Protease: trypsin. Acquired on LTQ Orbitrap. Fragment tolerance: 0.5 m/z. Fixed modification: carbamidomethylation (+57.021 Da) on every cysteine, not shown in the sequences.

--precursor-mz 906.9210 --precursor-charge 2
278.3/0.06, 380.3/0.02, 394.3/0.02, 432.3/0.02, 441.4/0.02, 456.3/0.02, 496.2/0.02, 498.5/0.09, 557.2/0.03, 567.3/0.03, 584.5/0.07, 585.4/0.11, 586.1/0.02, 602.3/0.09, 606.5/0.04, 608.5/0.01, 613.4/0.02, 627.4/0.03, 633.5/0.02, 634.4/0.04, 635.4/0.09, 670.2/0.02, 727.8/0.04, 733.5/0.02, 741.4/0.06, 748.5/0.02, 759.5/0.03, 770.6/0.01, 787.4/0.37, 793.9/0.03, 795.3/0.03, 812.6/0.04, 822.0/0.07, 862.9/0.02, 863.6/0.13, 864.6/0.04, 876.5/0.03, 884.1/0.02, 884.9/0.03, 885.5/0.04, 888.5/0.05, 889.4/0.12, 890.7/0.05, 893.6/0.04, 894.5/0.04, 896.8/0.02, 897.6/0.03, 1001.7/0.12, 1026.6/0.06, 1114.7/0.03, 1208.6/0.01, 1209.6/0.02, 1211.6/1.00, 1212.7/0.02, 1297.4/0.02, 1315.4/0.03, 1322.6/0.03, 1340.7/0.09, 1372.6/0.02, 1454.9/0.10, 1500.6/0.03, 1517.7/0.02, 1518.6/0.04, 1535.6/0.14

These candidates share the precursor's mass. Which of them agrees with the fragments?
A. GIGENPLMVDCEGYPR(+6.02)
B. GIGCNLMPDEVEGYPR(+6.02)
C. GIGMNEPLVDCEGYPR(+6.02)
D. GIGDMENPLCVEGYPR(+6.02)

C, GIGMNEPLVDCEGYPR(+6.02). b and y ions matched to peaks: 12 for A, 8 for B, 19 for C and 9 for D.

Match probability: 99%
Marked peaks: 278.3: y2 | 441.4: y3 | 456.3: b5-NH3 | 498.5: y4 | 584.5: b6-H2O | 585.4: b6-NH3 | 602.3: b6 | 606.5: y10(2+) | 627.4: y5 | 727.8: y12(2+) | 787.4: y6 | 812.6: b8 | 822.0: y14(2+) | 885.5: y7-NH3 | 893.6: b9-H2O | 1001.7: y8 | 1026.6: b10 | 1114.7: y9 | 1211.6: y10 | 1212.7: y10 M+1 | 1322.6: y11-H2O | 1340.7: y11 | 1372.6: b13 | 1454.9: y12 | 1517.7: b14-H2O | 1518.6: b14-NH3 | 1535.6: b14